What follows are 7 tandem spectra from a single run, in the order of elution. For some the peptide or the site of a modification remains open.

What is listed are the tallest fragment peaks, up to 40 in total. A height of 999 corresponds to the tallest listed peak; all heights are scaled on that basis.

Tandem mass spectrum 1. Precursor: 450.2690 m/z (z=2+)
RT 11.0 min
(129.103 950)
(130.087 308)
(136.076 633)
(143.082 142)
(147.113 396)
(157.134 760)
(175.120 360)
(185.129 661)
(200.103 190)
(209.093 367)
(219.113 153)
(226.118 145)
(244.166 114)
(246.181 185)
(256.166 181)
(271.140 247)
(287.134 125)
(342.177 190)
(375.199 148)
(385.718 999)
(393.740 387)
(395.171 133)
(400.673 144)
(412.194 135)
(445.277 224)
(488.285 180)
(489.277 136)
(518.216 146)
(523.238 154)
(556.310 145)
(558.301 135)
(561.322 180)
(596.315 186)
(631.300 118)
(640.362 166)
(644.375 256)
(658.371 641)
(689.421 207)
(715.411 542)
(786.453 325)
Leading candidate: LAAAQAQVK (very strong, 99%)
Formula: C39H70N12O12 | Bond coverage: 6 of 8 | Observed mass: 898.523 Da
Fragment assignments:
(129.103 950) y1-H2O
(130.087 308) y1-NH3
(136.076 633) none
(143.082 142) none
(147.113 396) y1
(157.134 760) a2
(175.120 360) none
(185.129 661) b2
(200.103 190) none
(209.093 367) none
(219.113 153) none
(226.118 145) none
(244.166 114) none
(246.181 185) y2
(256.166 181) b3
(271.140 247) int(AAQ)
(287.134 125) none
(342.177 190) int(AAAQ)
(375.199 148) none
(385.718 999) none
(393.740 387) none
(395.171 133) none
(400.673 144) none
(412.194 135) none
(445.277 224) y4
(488.285 180) none
(489.277 136) none
(518.216 146) none
(523.238 154) none
(556.310 145) y5-NH3
(558.301 135) none
(561.322 180) none
(596.315 186) none
(631.300 118) none
(640.362 166) none
(644.375 256) y6
(658.371 641) none
(689.421 207) none
(715.411 542) y7
(786.453 325) y8

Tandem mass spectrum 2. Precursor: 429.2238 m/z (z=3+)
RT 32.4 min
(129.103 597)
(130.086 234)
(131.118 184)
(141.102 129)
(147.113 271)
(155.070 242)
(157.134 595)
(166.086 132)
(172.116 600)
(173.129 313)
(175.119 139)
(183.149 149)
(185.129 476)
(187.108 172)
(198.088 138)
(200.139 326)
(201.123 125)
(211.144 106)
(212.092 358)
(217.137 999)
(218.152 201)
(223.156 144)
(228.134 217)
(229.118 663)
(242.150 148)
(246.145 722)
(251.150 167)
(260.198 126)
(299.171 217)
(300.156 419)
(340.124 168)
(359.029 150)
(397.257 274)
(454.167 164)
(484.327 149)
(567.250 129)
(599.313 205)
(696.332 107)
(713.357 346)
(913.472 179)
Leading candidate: MLQSINSDHIK (very strong, 99%)
Formula: C54H92N16O18S | Bond coverage: 6 of 10 | Observed mass: 1284.650 Da
Fragment assignments:
(129.103 597) y1-H2O
(130.086 234) y1-NH3
(131.118 184) none
(141.102 129) none
(147.113 271) y1
(155.070 242) none
(157.134 595) none
(166.086 132) none
(172.116 600) none
(173.129 313) none
(175.119 139) none
(183.149 149) none
(185.129 476) none
(187.108 172) none
(198.088 138) none
(200.139 326) none
(201.123 125) none
(211.144 106) none
(212.092 358) none
(217.137 999) a2
(218.152 201) none
(223.156 144) none
(228.134 217) none
(229.118 663) none
(242.150 148) none
(246.145 722) none
(251.150 167) none
(260.198 126) y2
(299.171 217) none
(300.156 419) none
(340.124 168) int(SDH)
(359.029 150) none
(397.257 274) y3
(454.167 164) int(NSDH)
(484.327 149) none
(567.250 129) none
(599.313 205) y5
(696.332 107) y6-NH3
(713.357 346) y6
(913.472 179) y8

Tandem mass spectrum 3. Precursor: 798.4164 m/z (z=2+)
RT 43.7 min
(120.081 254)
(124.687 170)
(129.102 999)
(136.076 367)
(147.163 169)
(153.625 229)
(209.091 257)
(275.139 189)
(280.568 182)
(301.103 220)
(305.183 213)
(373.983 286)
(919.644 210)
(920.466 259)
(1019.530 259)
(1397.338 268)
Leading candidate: KYLGDVASSEQIGTK (weak, 60%)
Observed mass: 1594.818 Da
Fragment assignments:
(120.081 254) none
(124.687 170) none
(129.102 999) y1-H2O
(136.076 367) imm. Y
(147.163 169) none
(153.625 229) none
(209.091 257) none
(275.139 189) b2-NH3
(280.568 182) none
(301.103 220) none
(305.183 213) y3
(373.983 286) none
(919.644 210) none
(920.466 259) y9
(1019.530 259) y10
(1397.338 268) none

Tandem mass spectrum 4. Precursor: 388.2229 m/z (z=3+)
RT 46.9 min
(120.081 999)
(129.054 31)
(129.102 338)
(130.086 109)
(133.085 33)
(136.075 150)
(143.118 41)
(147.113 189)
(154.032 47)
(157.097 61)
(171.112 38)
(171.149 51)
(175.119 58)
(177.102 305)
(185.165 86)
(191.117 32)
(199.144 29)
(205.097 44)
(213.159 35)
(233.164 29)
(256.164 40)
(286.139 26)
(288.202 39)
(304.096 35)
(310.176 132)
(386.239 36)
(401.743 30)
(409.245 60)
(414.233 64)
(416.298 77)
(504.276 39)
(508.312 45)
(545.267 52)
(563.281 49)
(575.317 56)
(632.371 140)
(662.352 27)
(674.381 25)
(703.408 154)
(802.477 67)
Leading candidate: GFGVVASEIRK (very strong, 99%)
Formula: C52H87N15O15 | Bond coverage: 6 of 10 | Observed mass: 1161.647 Da
Fragment assignments:
(120.081 999) imm. F
(129.054 31) none
(129.102 338) y1-H2O
(130.086 109) y1-NH3
(133.085 33) none
(136.075 150) none
(143.118 41) int(VA-CO)
(147.113 189) y1
(154.032 47) none
(157.097 61) int(GV)
(171.112 38) int(VA)
(171.149 51) int(VV-CO)
(175.119 58) none
(177.102 305) a2
(185.165 86) none
(191.117 32) none
(199.144 29) int(VV)
(205.097 44) b2
(213.159 35) none
(233.164 29) none
(256.164 40) int(GVV)
(286.139 26) none
(288.202 39) none
(304.096 35) none
(310.176 132) none
(386.239 36) none
(401.743 30) y7^2
(409.245 60) none
(414.233 64) none
(416.298 77) y3
(504.276 39) none
(508.312 45) none
(545.267 52) none
(563.281 49) none
(575.317 56) none
(632.371 140) y5
(662.352 27) none
(674.381 25) none
(703.408 154) y6
(802.477 67) y7

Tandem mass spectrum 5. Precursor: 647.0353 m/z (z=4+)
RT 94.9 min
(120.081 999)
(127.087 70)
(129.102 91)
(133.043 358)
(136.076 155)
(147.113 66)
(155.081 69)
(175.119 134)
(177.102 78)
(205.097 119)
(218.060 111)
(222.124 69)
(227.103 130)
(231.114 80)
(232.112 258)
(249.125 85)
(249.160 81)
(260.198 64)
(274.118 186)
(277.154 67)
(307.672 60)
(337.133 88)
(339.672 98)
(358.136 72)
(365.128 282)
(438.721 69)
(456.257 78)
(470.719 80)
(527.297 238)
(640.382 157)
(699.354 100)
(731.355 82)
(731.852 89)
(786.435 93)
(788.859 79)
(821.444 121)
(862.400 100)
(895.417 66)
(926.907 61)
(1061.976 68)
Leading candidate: FGC[Carbamidomethyl]VDGPEFDGHLVDFDEAM[Oxidation]RR (strong, 90%)
Formula: C111H161N31O37S2 | Bond coverage: 8 of 21 | Observed mass: 2584.112 Da
Fragment assignments:
(120.081 999) imm. F
(127.087 70) int(GP-CO)
(129.102 91) none
(133.043 358) imm. C(cam)
(136.076 155) none
(147.113 66) none
(155.081 69) int(GP)
(175.119 134) y1
(177.102 78) a2
(205.097 119) b2
(218.060 111) int(GC[Carbamidomethyl])
(222.124 69) none
(227.103 130) int(PE)
(231.114 80) none
(232.112 258) none
(249.125 85) none
(249.160 81) none
(260.198 64) none
(274.118 186) none
(277.154 67) none
(307.672 60) y5-CH4SO^2
(337.133 88) a3
(339.672 98) y5^2
(358.136 72) none
(365.128 282) b3
(438.721 69) y7-CH4SO^2
(456.257 78) none
(470.719 80) y7^2
(527.297 238) none
(640.382 157) none
(699.354 100) y12-CH4SO^2
(731.355 82) y12^2
(731.852 89) y12^2 iso1
(786.435 93) none
(788.859 79) y13^2
(821.444 121) none
(862.400 100) y14^2
(895.417 66) none
(926.907 61) none
(1061.976 68) none

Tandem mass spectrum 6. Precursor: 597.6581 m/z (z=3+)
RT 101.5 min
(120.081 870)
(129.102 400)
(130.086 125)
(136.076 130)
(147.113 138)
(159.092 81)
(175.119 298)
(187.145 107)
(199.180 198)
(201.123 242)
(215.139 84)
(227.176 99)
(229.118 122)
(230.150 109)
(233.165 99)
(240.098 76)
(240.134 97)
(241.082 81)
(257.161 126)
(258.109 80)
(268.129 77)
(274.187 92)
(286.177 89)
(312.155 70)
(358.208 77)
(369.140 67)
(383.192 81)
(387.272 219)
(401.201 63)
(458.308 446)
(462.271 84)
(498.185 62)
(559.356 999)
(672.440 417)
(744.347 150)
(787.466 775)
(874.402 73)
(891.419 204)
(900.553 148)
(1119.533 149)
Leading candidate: TKQEQEFIDITALVR (very strong, 98%)
Formula: C79H131N21O26 | Bond coverage: 11 of 14 | Observed mass: 1789.952 Da
Fragment assignments:
(120.081 870) imm. F
(129.102 400) none
(130.086 125) none
(136.076 130) none
(147.113 138) none
(159.092 81) none
(175.119 298) y1
(187.145 107) int(IT-CO)
(199.180 198) none
(201.123 242) int(ID-CO)
(215.139 84) int(IT)
(227.176 99) none
(229.118 122) int(ID)
(230.150 109) b2
(233.165 99) none
(240.098 76) int(QE-H2O)
(240.134 97) none
(241.082 81) none
(257.161 126) y2-NH3
(258.109 80) int(QE)
(268.129 77) none
(274.187 92) y2
(286.177 89) int(ITA)
(312.155 70) none
(358.208 77) b3
(369.140 67) none
(383.192 81) none
(387.272 219) y3
(401.201 63) int(DITA)
(458.308 446) y4
(462.271 84) none
(498.185 62) none
(559.356 999) y5
(672.440 417) y6
(744.347 150) b6
(787.466 775) y7
(874.402 73) b7-NH3
(891.419 204) b7
(900.553 148) y8
(1119.533 149) b9

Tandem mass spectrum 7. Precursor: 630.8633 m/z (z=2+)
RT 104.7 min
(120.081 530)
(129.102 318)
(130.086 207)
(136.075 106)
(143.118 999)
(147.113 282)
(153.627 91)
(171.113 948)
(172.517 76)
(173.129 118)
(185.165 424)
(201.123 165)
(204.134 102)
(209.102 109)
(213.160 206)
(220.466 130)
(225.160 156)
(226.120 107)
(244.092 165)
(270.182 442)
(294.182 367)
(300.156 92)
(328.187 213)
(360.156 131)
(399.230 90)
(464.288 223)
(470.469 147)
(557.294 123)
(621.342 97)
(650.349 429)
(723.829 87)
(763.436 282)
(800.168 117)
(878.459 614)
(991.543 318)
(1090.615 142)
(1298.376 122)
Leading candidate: AVVIDIGEGIFK (very strong, 99%)
Formula: C59H97N13O17 | Bond coverage: 8 of 11 | Observed mass: 1259.712 Da
Fragment assignments:
(120.081 530) imm. F
(129.102 318) y1-H2O
(130.086 207) y1-NH3
(136.075 106) none
(143.118 999) a2
(147.113 282) y1
(153.627 91) none
(171.113 948) b2
(172.517 76) none
(173.129 118) none
(185.165 424) int(VI-CO)
(201.123 165) none
(204.134 102) none
(209.102 109) none
(213.160 206) int(VI)
(220.466 130) none
(225.160 156) none
(226.120 107) none
(244.092 165) int(GEG)
(270.182 442) b3
(294.182 367) y2
(300.156 92) int(IGE)
(328.187 213) int(VID)
(360.156 131) none
(399.230 90) none
(464.288 223) y4
(470.469 147) none
(557.294 123) none
(621.342 97) none
(650.349 429) y6
(723.829 87) none
(763.436 282) y7
(800.168 117) none
(878.459 614) y8
(991.543 318) y9
(1090.615 142) y10
(1298.376 122) none

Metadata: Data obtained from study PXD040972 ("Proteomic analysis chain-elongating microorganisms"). Cell pellets lysed by bead beating in TEAB/NaDOC/B-PER, TCA precipitation, reduction, alkylation, trypsin digestion, HLB SPE; nanoLC C18 (EASY-nLC 1200) with Q Exactive Plus Orbitrap, DDA top 10, label-free quantification. Experimental condition: organism: Clostridium kluyveri-dominated enrichment culture; material: cell pellet; medium: mineral medium. Peptides were generated by digestion with trypsin. Fragment ions were generated by HCD.